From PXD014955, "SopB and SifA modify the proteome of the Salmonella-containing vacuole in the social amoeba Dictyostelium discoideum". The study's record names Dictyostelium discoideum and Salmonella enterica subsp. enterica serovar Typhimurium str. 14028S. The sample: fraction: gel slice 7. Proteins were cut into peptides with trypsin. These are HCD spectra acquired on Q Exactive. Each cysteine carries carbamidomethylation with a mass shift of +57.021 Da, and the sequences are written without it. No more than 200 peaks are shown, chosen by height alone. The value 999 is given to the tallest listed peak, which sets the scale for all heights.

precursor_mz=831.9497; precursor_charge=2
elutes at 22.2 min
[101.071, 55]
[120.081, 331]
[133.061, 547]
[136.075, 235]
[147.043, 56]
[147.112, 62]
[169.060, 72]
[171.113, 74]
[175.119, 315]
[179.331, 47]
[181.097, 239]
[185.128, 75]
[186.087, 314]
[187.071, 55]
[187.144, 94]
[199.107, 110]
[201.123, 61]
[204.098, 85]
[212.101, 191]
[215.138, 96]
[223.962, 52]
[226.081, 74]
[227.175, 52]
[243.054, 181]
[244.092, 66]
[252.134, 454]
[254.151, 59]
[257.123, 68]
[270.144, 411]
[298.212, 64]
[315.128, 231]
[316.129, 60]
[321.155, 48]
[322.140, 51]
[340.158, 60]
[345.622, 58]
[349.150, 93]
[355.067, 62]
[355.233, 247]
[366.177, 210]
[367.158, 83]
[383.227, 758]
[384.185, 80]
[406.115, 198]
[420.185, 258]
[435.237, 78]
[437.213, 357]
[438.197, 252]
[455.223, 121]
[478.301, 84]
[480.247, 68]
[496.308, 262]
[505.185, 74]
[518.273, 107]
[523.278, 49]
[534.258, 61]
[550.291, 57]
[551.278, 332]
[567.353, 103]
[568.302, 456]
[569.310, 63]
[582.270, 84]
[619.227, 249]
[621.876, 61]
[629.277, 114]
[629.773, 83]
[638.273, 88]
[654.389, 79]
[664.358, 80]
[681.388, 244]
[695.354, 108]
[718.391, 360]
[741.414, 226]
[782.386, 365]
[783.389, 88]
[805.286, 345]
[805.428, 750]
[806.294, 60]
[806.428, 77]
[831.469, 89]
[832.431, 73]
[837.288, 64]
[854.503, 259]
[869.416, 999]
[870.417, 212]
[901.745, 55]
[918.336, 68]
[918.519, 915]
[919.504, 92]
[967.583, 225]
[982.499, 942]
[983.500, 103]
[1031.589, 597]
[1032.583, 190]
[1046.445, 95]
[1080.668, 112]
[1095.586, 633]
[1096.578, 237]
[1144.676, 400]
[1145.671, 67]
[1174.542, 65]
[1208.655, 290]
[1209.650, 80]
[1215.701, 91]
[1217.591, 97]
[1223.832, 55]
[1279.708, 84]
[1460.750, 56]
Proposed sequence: ANPTALILSSIM[+15.9949]M[+15.9949]LR (0.99)
Modifications: oxidation on M12 and oxidation on M13
Chemical formula: C71H127N19O22S2
Calculated mass: 1661.8844 Da
Bonds covered: 11 of 14
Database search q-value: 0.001
Protein: Isocitrate dehydrogenase [NAD] regulatory subunit A, mitochondrial (idhA, Q55BI2)
Protein positions: 288-302
Taxon: Dictyostelium discoideum
Observed mass: 1661.885 Da
Order taken from the database: A1-N2, P3-T4, M13-L14
Marked peaks:
m/z 869.416: y7
m/z 982.499: y8
m/z 383.227: int. PTAL
m/z 1095.586: y9
m/z 1031.589: y9-CH4SO
m/z 568.302: b6
m/z 252.134: int. PTA-H2O
m/z 270.144: int. PTA
m/z 1144.676: y10-CH4SO
m/z 782.386: y6
m/z 718.391: y6-CH4SO
m/z 437.213: b5-H2O
m/z 551.278: b6-NH3
m/z 175.119: y1
m/z 186.087: b2
m/z 1208.655: y10
m/z 496.308: int. PTALI
m/z 438.197: b5-NH3
m/z 681.388: b7
m/z 870.417: y7 iso1
m/z 366.177: b4-H2O
m/z 455.223: b5
m/z 695.354: y5
m/z 518.273: y4-CH4SO
m/z 983.500: y8 iso1
m/z 1215.701: y11-CH4SO
m/z 783.389: y6 iso1
m/z 1279.708: y11
m/z 582.270: y4
m/z 367.158: b4-NH3
m/z 664.358: b7-NH3
m/z 1209.650: y10 iso1
m/z 384.185: b4
m/z 435.237: y3
m/z 169.060: b2-NH3
m/z 1145.671: y10-CH4SO iso1
m/z 298.212: int. ALI
m/z 569.310: b6 iso1
m/z 550.291: b6-H2O